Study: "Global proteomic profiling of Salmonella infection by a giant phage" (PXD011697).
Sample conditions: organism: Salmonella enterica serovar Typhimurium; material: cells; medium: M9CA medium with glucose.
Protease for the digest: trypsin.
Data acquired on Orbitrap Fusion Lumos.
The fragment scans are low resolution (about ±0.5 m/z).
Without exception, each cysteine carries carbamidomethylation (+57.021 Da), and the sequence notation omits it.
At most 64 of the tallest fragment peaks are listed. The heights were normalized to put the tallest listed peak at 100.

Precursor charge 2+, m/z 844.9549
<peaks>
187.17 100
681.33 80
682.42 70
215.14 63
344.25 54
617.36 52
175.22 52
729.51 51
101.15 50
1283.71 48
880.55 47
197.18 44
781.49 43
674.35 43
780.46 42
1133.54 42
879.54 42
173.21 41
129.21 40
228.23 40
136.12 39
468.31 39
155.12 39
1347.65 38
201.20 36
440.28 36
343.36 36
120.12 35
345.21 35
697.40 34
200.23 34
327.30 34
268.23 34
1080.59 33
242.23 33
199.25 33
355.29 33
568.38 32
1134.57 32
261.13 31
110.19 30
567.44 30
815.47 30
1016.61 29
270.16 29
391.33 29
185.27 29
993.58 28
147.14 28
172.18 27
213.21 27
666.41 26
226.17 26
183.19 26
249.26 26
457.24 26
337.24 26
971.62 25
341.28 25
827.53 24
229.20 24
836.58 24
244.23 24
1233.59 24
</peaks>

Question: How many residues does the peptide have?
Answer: Residues: 15.

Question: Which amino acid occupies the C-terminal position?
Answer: Arginine, i.e. R.

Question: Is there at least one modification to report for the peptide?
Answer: Modified: yes (oxidation on M13).

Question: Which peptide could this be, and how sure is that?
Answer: TLQPGLSLVVPFM(ox)DR
Probability: 99%
Alternative assignments: -

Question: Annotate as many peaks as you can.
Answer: 175.22 y1; 681.33 y5; 780.46 y6; 879.54 y7; 215.14 b2; 343.36 b3; 440.28 b4; 697.40 b7; 197.18 b2-H2O; 187.17 a2; 120.12 imm F

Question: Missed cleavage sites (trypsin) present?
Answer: Zero missed sites.

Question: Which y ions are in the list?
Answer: y1, y5, y6 and y7.

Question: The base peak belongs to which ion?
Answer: Ion: a2. m/z: 187.17. Corresponds to the first 2 residues (TL), charge 1+, minus CO.